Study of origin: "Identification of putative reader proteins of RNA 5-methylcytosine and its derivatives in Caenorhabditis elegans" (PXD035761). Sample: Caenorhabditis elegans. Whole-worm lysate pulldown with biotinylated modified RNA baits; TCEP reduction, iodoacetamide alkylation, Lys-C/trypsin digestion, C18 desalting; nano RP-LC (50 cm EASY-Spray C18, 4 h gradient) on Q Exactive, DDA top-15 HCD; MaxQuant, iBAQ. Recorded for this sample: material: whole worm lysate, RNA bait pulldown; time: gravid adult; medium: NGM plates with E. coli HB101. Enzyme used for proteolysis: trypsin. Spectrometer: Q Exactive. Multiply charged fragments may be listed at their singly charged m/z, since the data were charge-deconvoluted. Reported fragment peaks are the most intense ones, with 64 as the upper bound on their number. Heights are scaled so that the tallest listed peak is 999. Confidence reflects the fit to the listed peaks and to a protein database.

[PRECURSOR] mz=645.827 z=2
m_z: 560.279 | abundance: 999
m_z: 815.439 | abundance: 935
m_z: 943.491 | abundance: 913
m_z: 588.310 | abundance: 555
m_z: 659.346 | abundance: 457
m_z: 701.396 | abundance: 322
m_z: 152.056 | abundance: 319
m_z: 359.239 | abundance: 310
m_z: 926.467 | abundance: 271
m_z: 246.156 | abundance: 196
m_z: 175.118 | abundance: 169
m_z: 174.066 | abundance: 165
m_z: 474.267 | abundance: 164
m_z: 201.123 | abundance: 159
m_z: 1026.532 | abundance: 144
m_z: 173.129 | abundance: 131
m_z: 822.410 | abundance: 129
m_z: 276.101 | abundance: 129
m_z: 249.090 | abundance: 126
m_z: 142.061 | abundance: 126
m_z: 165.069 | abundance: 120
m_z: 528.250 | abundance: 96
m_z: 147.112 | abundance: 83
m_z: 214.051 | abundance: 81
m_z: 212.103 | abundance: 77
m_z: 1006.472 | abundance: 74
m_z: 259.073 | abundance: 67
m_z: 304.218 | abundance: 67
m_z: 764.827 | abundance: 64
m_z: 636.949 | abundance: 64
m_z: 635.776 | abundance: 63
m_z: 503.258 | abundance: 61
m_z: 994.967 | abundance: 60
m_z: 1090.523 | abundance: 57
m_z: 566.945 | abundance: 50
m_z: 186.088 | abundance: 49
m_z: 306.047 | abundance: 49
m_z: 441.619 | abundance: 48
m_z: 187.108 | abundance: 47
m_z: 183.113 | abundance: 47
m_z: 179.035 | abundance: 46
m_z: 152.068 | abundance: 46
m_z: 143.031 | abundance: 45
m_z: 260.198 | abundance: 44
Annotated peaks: a2 (173.13), b2-18 (183.11), b2 (201.12), int. TM[+15.9949] (249.09), int. M[+15.9949]Q (276.10), y3 (359.24), y4 (474.27), y5 (588.31), y6 (701.40), y7 (815.44), y8-17 (926.47), y8 (943.49), y9-64 (1026.53), y9 (1090.52)
First choice: VTM[+15.9949]QNLNDRLA
Estimated confidence: very high, 99%
Also possible: none in contention
Chemical formula: C52H91N17O19S; Calculated mass: 1289.6398 Da; Explained intensity: 52%; Neutral mass: 1289.639 Da; Termini: one end was not made by the enzyme; Residues whose order the peaks leave open: V1-T2, R9-A11